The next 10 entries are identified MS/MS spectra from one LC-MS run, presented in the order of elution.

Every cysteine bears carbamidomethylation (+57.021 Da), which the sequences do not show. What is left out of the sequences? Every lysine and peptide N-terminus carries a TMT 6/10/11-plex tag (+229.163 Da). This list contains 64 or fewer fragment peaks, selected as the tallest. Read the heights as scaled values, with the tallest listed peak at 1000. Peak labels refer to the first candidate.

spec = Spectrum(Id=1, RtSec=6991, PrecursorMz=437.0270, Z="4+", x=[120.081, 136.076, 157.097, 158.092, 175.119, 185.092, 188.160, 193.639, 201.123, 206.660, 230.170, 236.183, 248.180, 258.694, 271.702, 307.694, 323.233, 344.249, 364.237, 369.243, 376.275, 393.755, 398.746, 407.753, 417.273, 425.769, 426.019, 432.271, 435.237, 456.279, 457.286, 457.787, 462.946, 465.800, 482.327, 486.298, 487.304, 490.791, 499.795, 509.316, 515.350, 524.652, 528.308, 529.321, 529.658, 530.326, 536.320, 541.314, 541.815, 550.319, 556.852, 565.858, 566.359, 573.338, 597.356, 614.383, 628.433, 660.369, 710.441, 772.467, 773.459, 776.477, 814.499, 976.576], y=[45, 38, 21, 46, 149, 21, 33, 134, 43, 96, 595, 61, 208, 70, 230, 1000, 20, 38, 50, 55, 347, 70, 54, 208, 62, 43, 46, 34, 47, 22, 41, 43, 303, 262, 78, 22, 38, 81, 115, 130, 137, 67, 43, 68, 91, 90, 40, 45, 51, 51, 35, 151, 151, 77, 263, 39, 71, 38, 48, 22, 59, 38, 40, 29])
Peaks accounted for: 376.28 (y1 +K) | 323.23 (y3 2+ +LR) | 417.27 (y5 2+ +ST) | 465.80 (y6 2+ +P) | 509.32 (y7 2+ +S) | 565.86 (y8 2+ +I) | 193.64 (b1 2+ +R) | 614.38 (b3 +ID) | 307.69 (b3 2+) | 364.24 (b4 2+ +I) | 814.50 (b5 +S) | 407.75 (b5 2+) | 456.28 (b6 2+ +P) | 499.80 (b7 2+ +S) | 550.32 (b8 2+ +T) | 515.35 (y2-NH3) | 628.43 (y3-NH3) | 457.29 (y6-NH3 2+) | 556.85 (y8-H2O 2+) | 482.33 (b2-NH3) | 597.36 (b3-NH3) | 710.44 (b4-NH3) | 398.75 (b5-H2O 2+) | 490.79 (b7-H2O 2+) | 541.31 (b8-H2O 2+) | 432.27 (precursor-H2O 4+) | 157.10 (int. SP-CO) | 185.09 (int. SP) | 201.12 (int. IS) | 230.17 (tag ion) | 457.79 (y6-NH3 2+ iso1) | 541.82 (b8-H2O 2+ iso1) | 566.36 (y8 2+ iso1)
Call: RIDISPSTLRK via the M+1 peak
Est. probability: 99%

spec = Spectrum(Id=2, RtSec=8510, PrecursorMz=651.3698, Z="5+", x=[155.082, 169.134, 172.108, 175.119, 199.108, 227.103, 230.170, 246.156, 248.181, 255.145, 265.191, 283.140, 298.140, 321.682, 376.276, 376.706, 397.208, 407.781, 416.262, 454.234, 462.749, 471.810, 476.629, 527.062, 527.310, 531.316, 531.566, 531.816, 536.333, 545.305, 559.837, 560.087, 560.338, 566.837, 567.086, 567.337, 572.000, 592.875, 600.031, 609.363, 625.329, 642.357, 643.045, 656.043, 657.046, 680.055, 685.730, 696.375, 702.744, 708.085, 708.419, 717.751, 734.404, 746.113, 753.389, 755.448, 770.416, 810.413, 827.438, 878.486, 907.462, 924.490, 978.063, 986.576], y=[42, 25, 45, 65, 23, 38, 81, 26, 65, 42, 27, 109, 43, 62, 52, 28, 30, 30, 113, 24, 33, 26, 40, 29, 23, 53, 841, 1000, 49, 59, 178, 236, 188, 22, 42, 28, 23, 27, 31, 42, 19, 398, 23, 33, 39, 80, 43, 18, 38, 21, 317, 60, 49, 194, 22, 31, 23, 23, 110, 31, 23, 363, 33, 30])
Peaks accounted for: 175.12 (y1 +R) | 246.16 (y2 +A) | 416.26 (y4 +AV) | 545.31 (y5 +E) | 642.36 (y6 +P) | 321.68 (y6 2+) | 770.42 (y7 +Q) | 827.44 (y8 +G) | 924.49 (y9 +P) | 462.75 (y9 2+) | 407.78 (b3 2+ +KVQ) | 471.81 (b4 2+ +Q) | 536.33 (b5 2+ +E) | 592.88 (b6 2+ +L) | 476.63 (b8 3+ +SR) | 609.36 (b12 3+) | 978.06 (b13 2+ +E) | 625.33 (y6-NH3) | 753.39 (y7-NH3) | 376.71 (y7-H2O 2+) | 810.41 (y8-NH3) | 907.46 (y9-NH3) | 454.23 (y9-NH3 2+) | 283.14 (int. PGQ) | 298.14 (int. PEA) | 397.21 (int. PEAV) | 230.17 (tag ion)
Call: KVQQELSRPGMLEM[Oxidation]LLPGQPEAVAR via the M+1 peak
Est. probability: 90%
Alternative assignments: KVQQELSRP[Oxidation]GMLEMLLPGQPEAVAR via the M+1 peak (5%)

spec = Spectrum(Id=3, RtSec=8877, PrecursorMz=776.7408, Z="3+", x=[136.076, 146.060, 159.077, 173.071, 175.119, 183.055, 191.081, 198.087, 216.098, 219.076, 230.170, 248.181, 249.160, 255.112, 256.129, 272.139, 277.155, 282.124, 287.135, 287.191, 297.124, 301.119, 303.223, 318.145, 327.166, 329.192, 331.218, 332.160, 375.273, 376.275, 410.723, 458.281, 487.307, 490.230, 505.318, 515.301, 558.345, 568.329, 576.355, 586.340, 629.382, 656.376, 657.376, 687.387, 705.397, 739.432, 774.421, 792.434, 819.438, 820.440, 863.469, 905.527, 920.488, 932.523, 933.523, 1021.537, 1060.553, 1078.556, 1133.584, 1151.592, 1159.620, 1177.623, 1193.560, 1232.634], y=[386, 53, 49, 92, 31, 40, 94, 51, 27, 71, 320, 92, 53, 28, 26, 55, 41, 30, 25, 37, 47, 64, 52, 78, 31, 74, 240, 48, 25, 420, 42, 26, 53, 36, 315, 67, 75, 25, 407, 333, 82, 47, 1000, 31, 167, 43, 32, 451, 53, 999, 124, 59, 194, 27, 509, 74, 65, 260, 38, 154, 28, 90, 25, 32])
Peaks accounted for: 376.28 (y1 +K) | 505.32 (y2 +E) | 576.36 (y3 +A) | 705.40 (y4 +E) | 792.43 (y5 +S) | 863.47 (y6 +A) | 920.49 (y7 +G) | 1021.54 (y8 +T) | 1078.56 (y9 +G) | 1177.62 (y10 +V) | 331.22 (b1 +T) | 515.30 (b3 +PS) | 586.34 (b4 +A) | 657.38 (b5 +A) | 820.44 (b6 +Y) | 933.52 (b7 +L) | 1151.59 (b8 +W[Dioxidation]) | 558.35 (y3-H2O) | 687.39 (y4-H2O) | 774.42 (y5-H2O) | 1060.55 (y9-H2O) | 1159.62 (y10-H2O) | 568.33 (b4-H2O) | 1133.58 (b8-H2O) | 303.22 (a1) | 487.31 (a3) | 629.38 (a5) | 905.53 (a7) | 159.08 (int. SA) | 198.09 (int. GTG-H2O) | 216.10 (int. GTG) | 249.16 (int. YL-CO) | 256.13 (int. PSA) | 277.16 (int. YL) | 287.14 (int. GTGA) | 318.15 (int. W[Dioxidation]V) | 327.17 (int. PSAA) | 332.16 (int. LW[Dioxidation]) | 490.23 (int. PSAAY) | 136.08 (Imm-Y) | 230.17 (tag ion)
Call: TPSAAYLW[Dioxidation]VGTGASEAEK
Est. probability: 90%

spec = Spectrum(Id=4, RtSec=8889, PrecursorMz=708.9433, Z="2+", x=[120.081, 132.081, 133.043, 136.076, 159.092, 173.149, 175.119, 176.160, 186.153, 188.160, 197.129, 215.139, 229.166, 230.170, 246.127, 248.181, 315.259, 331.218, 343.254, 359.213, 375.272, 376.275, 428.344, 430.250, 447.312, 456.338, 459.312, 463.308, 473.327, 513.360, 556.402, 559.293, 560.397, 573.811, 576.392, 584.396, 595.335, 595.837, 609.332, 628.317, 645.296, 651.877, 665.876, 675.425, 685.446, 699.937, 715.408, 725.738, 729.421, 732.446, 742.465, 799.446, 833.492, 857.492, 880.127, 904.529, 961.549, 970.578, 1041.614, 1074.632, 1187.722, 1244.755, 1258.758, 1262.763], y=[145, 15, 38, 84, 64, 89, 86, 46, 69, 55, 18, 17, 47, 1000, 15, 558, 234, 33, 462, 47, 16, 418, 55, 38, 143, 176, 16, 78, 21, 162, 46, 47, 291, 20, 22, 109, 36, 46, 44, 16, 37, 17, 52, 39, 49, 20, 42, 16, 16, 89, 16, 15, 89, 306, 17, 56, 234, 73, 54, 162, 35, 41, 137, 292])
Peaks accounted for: 376.28 (y1 +K) | 447.31 (y2 +A) | 560.40 (y3 +L) | 675.43 (y4 +D) | 732.45 (y5 +G) | 833.49 (y6 +T) | 904.53 (y7 +A) | 961.55 (y8 +G) | 1074.63 (y9 +L) | 343.25 (b1 +L) | 456.34 (b2 +L) | 513.36 (b3 +G) | 584.40 (b4 +A) | 685.45 (b5 +T) | 742.47 (b6 +G) | 857.49 (b7 +D) | 970.58 (b8 +L) | 1041.61 (b9 +A) | 315.26 (a1) | 428.34 (a2) | 556.40 (a4) | 699.94 (precursor-H2O 2+) | 230.17 (tag ion)
Call: LLGATGDLAK
Est. probability: 99%

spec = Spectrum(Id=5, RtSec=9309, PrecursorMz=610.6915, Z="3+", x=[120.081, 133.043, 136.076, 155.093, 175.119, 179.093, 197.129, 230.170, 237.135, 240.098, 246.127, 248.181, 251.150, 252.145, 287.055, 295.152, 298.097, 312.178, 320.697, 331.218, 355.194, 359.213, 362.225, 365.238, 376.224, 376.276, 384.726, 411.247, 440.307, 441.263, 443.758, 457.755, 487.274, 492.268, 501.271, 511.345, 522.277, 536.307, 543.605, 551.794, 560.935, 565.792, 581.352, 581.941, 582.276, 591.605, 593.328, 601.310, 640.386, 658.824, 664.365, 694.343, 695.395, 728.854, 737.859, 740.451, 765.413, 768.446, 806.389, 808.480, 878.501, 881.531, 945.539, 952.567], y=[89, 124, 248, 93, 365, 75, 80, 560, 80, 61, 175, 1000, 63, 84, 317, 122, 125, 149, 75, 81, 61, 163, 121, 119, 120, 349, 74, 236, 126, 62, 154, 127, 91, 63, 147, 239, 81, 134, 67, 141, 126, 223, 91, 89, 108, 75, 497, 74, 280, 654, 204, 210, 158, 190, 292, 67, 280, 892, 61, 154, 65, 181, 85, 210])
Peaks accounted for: 376.28 (y1 +K) | 536.31 (y2 +C) | 593.33 (y3 +G) | 664.37 (y4 +A) | 765.41 (y5 +T) | 878.50 (y6 +I) | 440.31 (b2 +PL) | 511.35 (b3 +A) | 640.39 (b4 +E) | 768.45 (b5 +Q) | 881.53 (b6 +I) | 952.57 (b7 +A) | 740.45 (a5) | 133.04 (Imm-C(cam)) | 230.17 (tag ion)
Call: PLAEQIAITAGCK
Est. probability: 99%

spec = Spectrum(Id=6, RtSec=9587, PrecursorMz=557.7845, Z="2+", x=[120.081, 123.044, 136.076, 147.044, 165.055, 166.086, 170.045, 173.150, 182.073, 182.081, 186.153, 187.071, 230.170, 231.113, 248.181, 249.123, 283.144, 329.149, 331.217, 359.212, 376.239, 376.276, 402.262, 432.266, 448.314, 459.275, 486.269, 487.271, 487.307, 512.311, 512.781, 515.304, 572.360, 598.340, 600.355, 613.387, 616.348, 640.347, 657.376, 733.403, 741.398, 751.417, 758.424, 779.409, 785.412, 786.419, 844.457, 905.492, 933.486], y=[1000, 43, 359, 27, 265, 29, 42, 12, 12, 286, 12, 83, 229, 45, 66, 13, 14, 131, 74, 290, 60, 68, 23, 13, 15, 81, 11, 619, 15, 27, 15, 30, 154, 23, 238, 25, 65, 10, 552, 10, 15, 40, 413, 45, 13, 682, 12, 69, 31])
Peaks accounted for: 182.08 (y1 +Y) | 329.15 (y2 +F) | 359.21 (b1 +E) | 487.27 (b2 +Q) | 600.36 (b3 +L) | 657.38 (b4 +G) | 786.42 (b5 +E) | 933.49 (b6 +F) | 640.35 (b4-NH3) | 331.22 (a1) | 459.28 (a2) | 572.36 (a3) | 758.42 (a5) | 905.49 (a6) | 187.07 (int. GE) | 120.08 (Imm-F) | 136.08 (Imm-Y) | 230.17 (tag ion)
Call: EQLGEFY
Est. probability: 98%

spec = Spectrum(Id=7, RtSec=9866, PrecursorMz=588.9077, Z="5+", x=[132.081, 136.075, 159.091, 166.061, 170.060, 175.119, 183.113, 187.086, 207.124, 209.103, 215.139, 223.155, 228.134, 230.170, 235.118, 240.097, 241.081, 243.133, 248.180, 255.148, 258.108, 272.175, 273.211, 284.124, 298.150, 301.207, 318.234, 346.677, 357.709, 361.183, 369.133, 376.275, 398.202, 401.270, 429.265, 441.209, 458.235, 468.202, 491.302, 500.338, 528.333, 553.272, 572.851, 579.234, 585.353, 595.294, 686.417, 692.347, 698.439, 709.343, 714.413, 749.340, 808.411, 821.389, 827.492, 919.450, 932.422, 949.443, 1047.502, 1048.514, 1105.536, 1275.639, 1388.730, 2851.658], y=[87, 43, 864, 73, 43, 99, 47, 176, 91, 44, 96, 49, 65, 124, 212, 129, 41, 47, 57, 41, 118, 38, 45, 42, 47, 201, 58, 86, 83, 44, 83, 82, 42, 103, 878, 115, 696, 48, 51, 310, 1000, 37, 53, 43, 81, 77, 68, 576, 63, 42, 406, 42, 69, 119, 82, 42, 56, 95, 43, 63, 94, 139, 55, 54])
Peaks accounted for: 175.12 (y1 +R) | 361.18 (y3 +GE) | 458.24 (y4 +P) | 595.29 (y5 +H) | 298.15 (y5 2+) | 692.35 (y6 +P) | 346.68 (y6 2+) | 821.39 (y7 +E) | 949.44 (y8 +Q) | 1048.51 (y9 +V) | 1105.54 (y10 +G) | 553.27 (y10 2+) | 1275.64 (y12 +GL) | 1388.73 (y13 +L) | 301.21 (b1 +A) | 429.27 (b2 +Q) | 528.33 (b3 +V) | 714.41 (b4 +W) | 827.49 (b5 +L) | 441.21 (y4-NH3) | 932.42 (y8-NH3) | 919.45 (y17-H2O 2+) | 273.21 (a1) | 401.27 (a2) | 500.34 (a3) | 686.42 (a4) | 207.12 (int. PH-CO) | 209.10 (int. AH) | 215.14 (int. LE-CO) | 228.13 (int. QV) | 235.12 (int. PH) | 240.10 (int. EQ-H2O) | 243.13 (int. LE) | 258.11 (int. EQ) | 284.12 (int. PGE) | 369.13 (int. CAH) | 468.20 (int. VCAH) | 159.09 (Imm-W) | 230.17 (tag ion)
Call: AQVWLEQVCAHLGLGVQEPHPGER via the M+1 peak
Est. probability: 95%

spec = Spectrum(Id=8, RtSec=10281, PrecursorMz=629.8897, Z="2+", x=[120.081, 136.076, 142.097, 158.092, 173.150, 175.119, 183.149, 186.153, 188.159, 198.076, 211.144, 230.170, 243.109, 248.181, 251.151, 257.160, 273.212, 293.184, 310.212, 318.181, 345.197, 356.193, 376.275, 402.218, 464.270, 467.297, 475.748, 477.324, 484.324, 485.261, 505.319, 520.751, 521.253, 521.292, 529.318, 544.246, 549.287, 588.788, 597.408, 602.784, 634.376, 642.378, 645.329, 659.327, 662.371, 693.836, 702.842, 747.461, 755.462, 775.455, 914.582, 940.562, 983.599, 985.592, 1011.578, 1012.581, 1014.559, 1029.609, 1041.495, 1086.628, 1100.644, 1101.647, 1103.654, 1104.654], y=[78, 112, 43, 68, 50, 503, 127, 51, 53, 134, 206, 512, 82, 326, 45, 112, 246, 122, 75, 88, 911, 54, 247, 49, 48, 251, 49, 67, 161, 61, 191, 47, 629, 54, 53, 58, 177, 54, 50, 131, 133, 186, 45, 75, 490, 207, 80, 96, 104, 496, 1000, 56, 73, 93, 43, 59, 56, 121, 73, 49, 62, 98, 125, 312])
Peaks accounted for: 175.12 (y1 +R) | 484.32 (y4 +PLV) | 597.41 (y5 +L) | 914.58 (y8 +GFL) | 345.20 (b1 +N[Deamidated]) | 402.22 (b2 +G) | 549.29 (b3 +F) | 662.37 (b4 +L) | 775.46 (b5 +L) | 985.59 (b7 +PL) | 158.09 (y1-NH3) | 257.16 (y2-NH3) | 467.30 (y4-NH3) | 521.29 (a3) | 634.38 (a4) | 747.46 (a5) | 183.15 (int. LP-CO) | 211.14 (int. LP) | 310.21 (int. PLV) | 318.18 (int. GFL) | 120.08 (Imm-F) | 230.17 (tag ion)
Call: N[Deamidated]GFLLPLVR
Est. probability: 99%

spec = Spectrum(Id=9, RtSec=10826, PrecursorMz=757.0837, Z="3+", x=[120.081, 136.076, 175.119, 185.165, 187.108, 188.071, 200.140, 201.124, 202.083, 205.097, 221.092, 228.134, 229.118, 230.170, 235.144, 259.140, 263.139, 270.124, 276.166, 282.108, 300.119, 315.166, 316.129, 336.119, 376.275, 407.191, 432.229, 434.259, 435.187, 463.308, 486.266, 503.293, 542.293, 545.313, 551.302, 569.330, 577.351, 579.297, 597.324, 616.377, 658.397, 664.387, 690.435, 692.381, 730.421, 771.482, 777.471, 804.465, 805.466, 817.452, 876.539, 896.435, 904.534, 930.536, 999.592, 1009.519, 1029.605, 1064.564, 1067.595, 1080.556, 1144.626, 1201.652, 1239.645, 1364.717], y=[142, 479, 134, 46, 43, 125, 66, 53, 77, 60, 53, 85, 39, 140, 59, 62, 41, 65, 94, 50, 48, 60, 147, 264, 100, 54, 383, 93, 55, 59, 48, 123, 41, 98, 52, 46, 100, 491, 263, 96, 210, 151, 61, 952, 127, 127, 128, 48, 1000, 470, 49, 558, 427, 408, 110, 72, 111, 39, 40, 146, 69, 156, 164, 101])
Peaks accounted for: 175.12 (y1 +R) | 276.17 (y2 +T) | 503.29 (y4 +NI) | 616.38 (y5 +I) | 730.42 (y6 +N) | 817.45 (y7 +S) | 930.54 (y8 +I) | 1029.61 (y9 +V) | 1144.63 (y10 +D) | 1201.65 (y11 +G) | 1364.72 (y12 +Y) | 432.23 (b2 +SD) | 579.30 (b3 +F) | 692.38 (b4 +L) | 805.47 (b5 +L) | 904.53 (b6 +V) | 1067.60 (b7 +Y) | 1239.65 (b9 +GD) | 259.14 (y2-NH3) | 486.27 (y4-NH3) | 551.30 (a3) | 664.39 (a4) | 777.47 (a5) | 876.54 (a6) | 200.14 (int. NI-CO) | 201.12 (int. IS) | 202.08 (int. SN) | 221.09 (int. YG) | 228.13 (int. NI) | 235.14 (int. VY-CO) | 263.14 (int. VY) | 315.17 (int. ISN) | 336.12 (int. YGD) | 435.19 (int. VYGD) | 120.08 (Imm-F) | 136.08 (Imm-Y) | 230.17 (tag ion)
Call: SDFLLVYGDVISNINITR via the M+1 peak
Est. probability: 99%

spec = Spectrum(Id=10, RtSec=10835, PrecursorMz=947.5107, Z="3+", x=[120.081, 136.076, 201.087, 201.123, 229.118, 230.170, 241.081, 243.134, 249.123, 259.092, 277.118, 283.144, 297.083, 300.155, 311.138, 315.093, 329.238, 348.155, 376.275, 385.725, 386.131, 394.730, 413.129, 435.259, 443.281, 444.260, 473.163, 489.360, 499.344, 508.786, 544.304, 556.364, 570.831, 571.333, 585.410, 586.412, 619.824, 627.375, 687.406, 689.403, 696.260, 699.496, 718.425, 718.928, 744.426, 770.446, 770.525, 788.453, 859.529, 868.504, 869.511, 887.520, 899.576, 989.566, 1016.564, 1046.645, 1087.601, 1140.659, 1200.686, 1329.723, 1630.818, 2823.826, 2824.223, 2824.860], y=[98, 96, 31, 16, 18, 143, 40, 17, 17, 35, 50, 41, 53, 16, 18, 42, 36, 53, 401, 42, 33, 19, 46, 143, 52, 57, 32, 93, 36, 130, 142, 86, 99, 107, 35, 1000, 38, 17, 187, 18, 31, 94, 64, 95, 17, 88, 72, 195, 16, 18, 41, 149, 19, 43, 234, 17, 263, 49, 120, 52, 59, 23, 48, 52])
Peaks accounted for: 376.28 (y1 +K) | 489.36 (y2 +L) | 586.41 (y3 +P) | 699.50 (y4 +I) | 899.58 (y6 +EA) | 1046.65 (y7 +F) | 329.24 (b1 +V) | 443.28 (b2 +N) | 556.36 (b3 +L) | 687.41 (b4 +M) | 788.45 (b5 +T) | 887.52 (b6 +V) | 1016.56 (b7 +E) | 1087.60 (b8 +A) | 1200.69 (b9 +L) | 1329.72 (b10 +E) | 1630.82 (b13 +EGD) | 770.45 (b5-H2O) | 869.51 (b6-H2O) | 859.53 (a6) | 201.09 (int. EA) | 201.12 (int. TV) | 229.12 (int. VE) | 241.08 (int. EE-H2O) | 243.13 (int. LE) | 249.12 (int. FE-CO) | 259.09 (int. EE) | 277.12 (int. FE) | 283.14 (int. YF-CO) | 300.16 (int. VEA) | 311.14 (int. YF) | 348.16 (int. FEA) | 120.08 (Imm-F) | 136.08 (Imm-Y) | 230.17 (tag ion)
Call: VNLMTVEALEEGDYFEAIPLK via the M+1 peak
Est. probability: 99%

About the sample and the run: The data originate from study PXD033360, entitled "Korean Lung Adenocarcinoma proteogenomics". The analysed material came from Homo sapiens. The sample: material: lung tissue; clinical group: never-smoker lung adenocarcinoma without EGFR or ALK alteration; extract: tryptic peptides, high-pH reversed-phase fraction, global proteome; fraction: 18. Protease: trypsin. These are HCD spectra acquired on Q Exactive.